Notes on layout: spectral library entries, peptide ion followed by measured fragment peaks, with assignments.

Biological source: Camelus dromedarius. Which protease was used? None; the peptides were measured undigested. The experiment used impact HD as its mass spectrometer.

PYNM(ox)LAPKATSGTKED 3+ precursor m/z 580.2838
297.197 7
335.117 23
375.167 44 b3
382.208 7
391.182 12 y3
401.289 48
416.207 24
425.243 11
435.218 9
445.208 78
454.193 8
457.249 14
458.209 5
463.209 63
465.259 7
466.210 78
469.209 10
485.270 18 internal PKATS
486.764 7
492.231 8 y4
520.283 7
522.199 31 b4
549.254 25 y5
558.288 8
567.311 7
576.311 10
577.297 19
582.269 100
586.362 17
604.315 10
618.252 9 b5-NH3
625.312 12
635.287 18 b5
636.286 44 y6
642.357 12
645.306 8
678.338 9
689.298 8 b6-NH3
706.321 54 b6
737.326 34 y7
808.366 25 y8
959.459 9
1033.511 19 y10
1034.554 3
1104.556 9 y11
1392.758 32
Confidence in the match: almost certain, 99%